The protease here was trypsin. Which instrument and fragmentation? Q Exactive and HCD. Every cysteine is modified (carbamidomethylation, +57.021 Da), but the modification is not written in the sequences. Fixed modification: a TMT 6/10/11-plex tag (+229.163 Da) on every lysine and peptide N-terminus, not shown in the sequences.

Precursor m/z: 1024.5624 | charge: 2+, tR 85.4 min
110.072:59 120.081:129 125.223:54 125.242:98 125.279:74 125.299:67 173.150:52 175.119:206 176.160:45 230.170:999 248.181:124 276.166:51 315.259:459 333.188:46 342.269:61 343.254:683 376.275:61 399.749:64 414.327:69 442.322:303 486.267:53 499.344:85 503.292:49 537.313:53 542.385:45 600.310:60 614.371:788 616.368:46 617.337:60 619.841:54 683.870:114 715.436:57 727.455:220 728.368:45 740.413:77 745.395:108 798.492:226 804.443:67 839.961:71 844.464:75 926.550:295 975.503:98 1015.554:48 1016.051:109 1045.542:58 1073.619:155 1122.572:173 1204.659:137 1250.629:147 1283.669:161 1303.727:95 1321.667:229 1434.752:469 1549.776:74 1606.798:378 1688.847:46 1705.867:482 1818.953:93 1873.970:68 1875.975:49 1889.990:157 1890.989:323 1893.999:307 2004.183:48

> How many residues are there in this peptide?
16 residues.

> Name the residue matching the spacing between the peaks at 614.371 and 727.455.
A gap of 113.084 fits leucine or isoleucine (L/I), residue mass 113.084.

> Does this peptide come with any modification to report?
None to report.

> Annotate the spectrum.
y1 175.12
y2 276.17
y4 503.29
y5 617.34
y6 745.40
y7 844.46
y8 975.50
y9 1122.57
y10 1250.63
y11 1321.67
y12 1434.75
y13 1549.78
y14 1606.80
y15 1705.87
b1 343.25
b2 442.32
b3 499.34
b4 614.37
b5 727.46
b6 798.49
b7 926.55
b8 1073.62
b9 1204.66
b10 1303.73
y4-NH3 486.27
y5-NH3 600.31
y6-NH3 728.37
y15-NH3 1688.85
a1 315.26
a2 414.33
prec-H2O²⁺ 1015.55
prec-NH3²⁺ 1016.05
immonium F 120.08
whole tag 230.17

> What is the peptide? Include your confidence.
IVGDLAQFMVQNNLTR
Assignment confidence: very high

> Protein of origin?
Pyruvate carboxylase (pc, A0A8C5FNX4), residues 958 to 973.

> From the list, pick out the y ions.
y1, y2, y4, y5, y6, y7, y8, y9, y10, y11, y12, y13, y14 and y15.

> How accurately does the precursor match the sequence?
Error in ppm: +0.7 (calculated m/z 1024.5616).